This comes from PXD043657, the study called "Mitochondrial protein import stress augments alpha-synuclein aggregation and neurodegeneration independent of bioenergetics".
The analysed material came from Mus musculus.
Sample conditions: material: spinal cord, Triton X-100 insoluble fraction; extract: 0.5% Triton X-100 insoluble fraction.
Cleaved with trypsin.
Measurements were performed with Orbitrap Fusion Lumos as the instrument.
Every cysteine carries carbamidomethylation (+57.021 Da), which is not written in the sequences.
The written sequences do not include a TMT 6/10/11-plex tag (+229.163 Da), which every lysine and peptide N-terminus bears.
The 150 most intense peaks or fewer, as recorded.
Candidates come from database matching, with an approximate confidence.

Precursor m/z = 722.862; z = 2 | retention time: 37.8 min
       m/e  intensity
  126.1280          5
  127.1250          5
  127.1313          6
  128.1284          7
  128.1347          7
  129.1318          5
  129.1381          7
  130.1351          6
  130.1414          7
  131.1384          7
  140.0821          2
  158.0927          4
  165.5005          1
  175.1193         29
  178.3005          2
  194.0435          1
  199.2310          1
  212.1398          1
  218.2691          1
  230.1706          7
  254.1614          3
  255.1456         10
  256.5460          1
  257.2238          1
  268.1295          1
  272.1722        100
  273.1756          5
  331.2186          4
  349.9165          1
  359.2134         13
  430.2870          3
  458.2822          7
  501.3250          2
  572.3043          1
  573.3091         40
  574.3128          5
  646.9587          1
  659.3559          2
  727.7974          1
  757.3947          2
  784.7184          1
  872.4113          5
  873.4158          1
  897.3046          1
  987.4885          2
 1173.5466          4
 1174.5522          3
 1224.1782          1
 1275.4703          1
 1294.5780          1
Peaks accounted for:
126.13	reporter ion
127.13	reporter ion
127.13	reporter ion
128.13	reporter ion
128.13	reporter ion
129.13	reporter ion
129.14	reporter ion
130.14	reporter ion
130.14	reporter ion
131.14	reporter ion
158.09	y1-NH3
175.12	y1
230.17	whole tag
254.16	y2-H2O
255.15	y2-NH3
272.17	y2
273.18	y2 iso1
331.22	a1
359.21	b1
430.29	a2
458.28	b2
573.31	b3
574.31	b3 iso1
757.39	b5
872.41	y8
873.42	y8 iso1
987.49	b7
1173.55	b9
1174.55	b9 iso1
Best hit: EVDPSTEADPR
ID confidence: 99%
Molecular formula: C57[13C]4H98N15[15N]O24
Explained intensity: 92%
Cleavages seen: 7 of 10
Species: Mus musculus
Precursor neutral mass: 1443.709 Da